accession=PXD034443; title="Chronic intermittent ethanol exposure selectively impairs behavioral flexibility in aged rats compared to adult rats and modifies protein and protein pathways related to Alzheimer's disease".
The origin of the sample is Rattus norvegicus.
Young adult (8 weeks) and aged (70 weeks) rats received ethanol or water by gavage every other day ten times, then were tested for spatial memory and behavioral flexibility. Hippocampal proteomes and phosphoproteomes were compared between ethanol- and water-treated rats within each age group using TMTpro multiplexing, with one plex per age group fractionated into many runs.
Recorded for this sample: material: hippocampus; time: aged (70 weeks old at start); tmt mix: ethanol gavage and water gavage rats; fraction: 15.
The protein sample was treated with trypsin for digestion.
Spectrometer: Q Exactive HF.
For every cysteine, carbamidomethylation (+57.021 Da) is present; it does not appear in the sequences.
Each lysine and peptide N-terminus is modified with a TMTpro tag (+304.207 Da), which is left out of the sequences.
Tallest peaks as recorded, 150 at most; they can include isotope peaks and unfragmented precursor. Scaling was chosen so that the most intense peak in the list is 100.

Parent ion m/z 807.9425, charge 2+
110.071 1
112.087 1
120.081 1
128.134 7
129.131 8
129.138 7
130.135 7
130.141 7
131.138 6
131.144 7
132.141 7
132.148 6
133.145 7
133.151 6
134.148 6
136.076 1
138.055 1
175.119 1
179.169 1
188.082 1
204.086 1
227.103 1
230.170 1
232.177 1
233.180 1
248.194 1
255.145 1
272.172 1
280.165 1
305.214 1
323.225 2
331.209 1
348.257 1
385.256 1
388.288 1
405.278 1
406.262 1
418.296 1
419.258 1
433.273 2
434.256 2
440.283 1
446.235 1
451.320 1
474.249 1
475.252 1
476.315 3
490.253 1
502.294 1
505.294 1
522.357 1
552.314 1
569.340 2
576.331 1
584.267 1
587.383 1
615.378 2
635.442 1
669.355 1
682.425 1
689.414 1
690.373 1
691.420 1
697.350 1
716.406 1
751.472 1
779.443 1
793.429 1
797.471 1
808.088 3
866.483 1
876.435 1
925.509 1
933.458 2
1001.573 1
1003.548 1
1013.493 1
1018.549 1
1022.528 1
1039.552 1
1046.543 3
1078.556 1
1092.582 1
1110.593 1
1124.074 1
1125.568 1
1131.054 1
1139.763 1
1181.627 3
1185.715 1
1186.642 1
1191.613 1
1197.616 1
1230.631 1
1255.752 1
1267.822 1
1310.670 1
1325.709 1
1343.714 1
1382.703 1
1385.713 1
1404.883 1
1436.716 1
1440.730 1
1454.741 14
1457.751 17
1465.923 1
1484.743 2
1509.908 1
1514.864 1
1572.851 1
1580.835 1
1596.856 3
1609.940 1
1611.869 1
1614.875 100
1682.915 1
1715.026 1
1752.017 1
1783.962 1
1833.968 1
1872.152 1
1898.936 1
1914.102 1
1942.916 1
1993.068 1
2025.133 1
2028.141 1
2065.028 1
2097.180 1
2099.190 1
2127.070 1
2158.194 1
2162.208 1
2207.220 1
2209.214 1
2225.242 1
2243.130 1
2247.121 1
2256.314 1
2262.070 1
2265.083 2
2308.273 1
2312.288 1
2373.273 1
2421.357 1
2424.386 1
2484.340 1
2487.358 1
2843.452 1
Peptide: EAANENIPSLPR
Conf.: 90%
Next best: none
Modified residues: only the fixed ones; Formula: C63[13C]7H116N18[15N]2O23; Calculated mass: 1613.8698 Da; Explained intensity: 70%; Protein match: Phospholipase D2 (Pld2, P70498)
Annotated peaks:
m/z 1614.875: p
m/z 129.131: reporter
m/z 130.141: reporter
m/z 130.135: reporter
m/z 129.138: reporter
m/z 132.141: reporter
m/z 133.145: reporter
m/z 128.134: reporter
m/z 131.144: reporter
m/z 132.148: reporter
m/z 131.138: reporter
m/z 133.151: reporter
m/z 134.148: reporter
m/z 1046.543: b7
m/z 1181.627: y11
m/z 569.340: y5
m/z 933.458: b6
m/z 434.256: b1
m/z 1110.593: y10
m/z 576.331: b3
m/z 305.214: cleaved tag
m/z 505.294: b2
m/z 255.145: y2-NH3
m/z 1039.552: y9
m/z 272.172: y2
m/z 175.119: y1
m/z 1343.714: b10
m/z 690.373: b4
m/z 1092.582: y10-H2O
m/z 1018.549: a7
m/z 552.314: y5-NH3
m/z 682.425: y6
m/z 925.509: y8
m/z 1022.528: y9-NH3
m/z 406.262: a1
m/z 1230.631: b9
m/z 1325.709: b10-H2O
m/z 385.256: y3
m/z 779.443: y7-NH3
m/z 112.087: imm R-NH3